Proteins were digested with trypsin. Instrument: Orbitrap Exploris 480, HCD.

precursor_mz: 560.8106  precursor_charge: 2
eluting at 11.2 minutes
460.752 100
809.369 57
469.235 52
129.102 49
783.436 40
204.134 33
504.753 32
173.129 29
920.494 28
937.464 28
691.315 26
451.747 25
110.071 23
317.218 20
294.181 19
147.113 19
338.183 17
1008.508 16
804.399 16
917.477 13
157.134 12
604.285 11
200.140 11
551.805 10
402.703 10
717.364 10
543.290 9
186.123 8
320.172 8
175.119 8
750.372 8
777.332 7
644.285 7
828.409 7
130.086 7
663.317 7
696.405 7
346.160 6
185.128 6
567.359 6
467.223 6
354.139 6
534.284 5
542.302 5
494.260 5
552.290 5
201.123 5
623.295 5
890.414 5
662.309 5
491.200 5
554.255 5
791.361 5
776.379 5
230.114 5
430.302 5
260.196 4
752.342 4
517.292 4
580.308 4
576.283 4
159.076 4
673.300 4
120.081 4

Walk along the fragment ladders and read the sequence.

The precursor's neutral mass is 1119.607 Da, given m/z 560.8106 and charge 2+.

y-ion series, C-terminus onward, starting at 19.018 (water plus a proton):
y1 147.113: +128.095 = K
y2 204.134: +57.021 = G
y3 317.218: +113.084 = L/I
y4 430.302: +113.084 = L/I
y5 567.359: +137.057 = H
y6 696.405: +129.046 = E
y7 783.436: +87.031 = S
y8 920.494: +137.058 = H
Subtracting the last y ion from MH+: 200.12 = a gap that fits L/I + S, or T + V (order open)

b ions: N-terminus first, starting mass one proton (1.007):
b2 201.123: +200.116 = a gap that fits L/I + S, or T + V (order open)
b3 338.183: +137.060 = H
b5 554.255: +216.072 = a gap that fits D + T, or E + S (order open)
b6 691.315: +137.060 = H
b7 804.399: +113.084 = L/I
b8 917.477: +113.078 = L/I
Last b ion to whole peptide (MH+, less water): 185.13 = a gap that fits G + K (order open)

Combined: (200.116 Da)HSEHLLGK. These steps give only the mass of each gap. Leu and Ile weigh the same, so both are written L.

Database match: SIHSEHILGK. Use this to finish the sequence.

- SI: calculated 200.116, observed 200.116
The whole peptide comes to 1119.604 Da, against 1119.607 measured.

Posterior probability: 99%
Peaks accounted for: y1 = 147.113, y2 = 204.134, y3 = 317.218, y4 = 430.302, y5 = 567.359, y6 = 696.405, y7 = 783.436, y8 = 920.494, y8^2 = 460.752, y9^2 = 517.292, b2 = 201.123, b3 = 338.183, b5 = 554.255, b6 = 691.315, b6^2 = 346.160, b7 = 804.399, b7^2 = 402.703, b8 = 917.477, y1-H2O = 129.102, y1-NH3 = 130.086, y2-H2O = 186.123, y8-H2O^2 = 451.747, b3-H2O = 320.172, b6-H2O = 673.300, a2 = 173.129, a6 = 663.317, precursor-H2O^2 = 551.805, precursor-NH3^2 = 552.290, int HSE = 354.139, int IHSE = 467.223, int HSEH = 491.200, H immonium = 110.071
Likely co-fragmented peptide: IAKGEEAEFK [z=2] - b2 = 185.128, y2 = 294.181, y4 = 494.260, y6 = 752.342, y7 = 809.369, b8 = 828.409, y8 = 937.464